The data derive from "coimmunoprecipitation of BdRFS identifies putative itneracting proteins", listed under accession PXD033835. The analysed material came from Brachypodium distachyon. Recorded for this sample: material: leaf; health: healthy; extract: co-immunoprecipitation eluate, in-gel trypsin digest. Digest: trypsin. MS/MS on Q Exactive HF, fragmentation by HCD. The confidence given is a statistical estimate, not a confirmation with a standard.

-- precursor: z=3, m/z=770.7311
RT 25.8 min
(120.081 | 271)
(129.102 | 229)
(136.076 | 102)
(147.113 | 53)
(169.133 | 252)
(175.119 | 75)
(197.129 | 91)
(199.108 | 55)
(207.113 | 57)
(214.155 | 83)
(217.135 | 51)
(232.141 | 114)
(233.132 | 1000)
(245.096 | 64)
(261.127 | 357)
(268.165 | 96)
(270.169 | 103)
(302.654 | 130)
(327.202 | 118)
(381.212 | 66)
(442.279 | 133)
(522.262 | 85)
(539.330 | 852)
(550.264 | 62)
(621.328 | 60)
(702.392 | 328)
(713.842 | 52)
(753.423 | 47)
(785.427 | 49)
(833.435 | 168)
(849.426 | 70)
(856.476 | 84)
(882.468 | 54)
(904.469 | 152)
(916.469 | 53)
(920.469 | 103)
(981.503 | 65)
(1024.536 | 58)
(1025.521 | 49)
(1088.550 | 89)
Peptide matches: {"M(ox)IPTKPM(ox)VVETFAMYPPLGR": "85%"}
Modified residues: oxidation on M1 and oxidation on M7
Chemical formula: C105H168N24O28S3
Mass error: +4.0 ppm
Backbone bonds with an ion: 8 of 19
Protein: Elongation factor 1-alpha (LOC104581282, I1GMP2)
Protein positions: 392-411
Observed mass: 2309.171 Da
Order not fixed by the main ion series: M1-I2, P3-F12, P17-L18
Annotated peaks:
233.13 → a2
539.33 → y5
261.13 → b2
702.39 → y6
120.08 → F immonium
833.44 → y7
904.47 → y8
442.28 → y4
327.20 → int. PTK
232.14 → y2
270.17 → y5++
136.08 → Y immonium
268.17 → int. PLG
197.13 → b2-CH4SO
175.12 → y1
245.10 → int. PM(ox)
199.11 → int. PT
1025.52 → y18++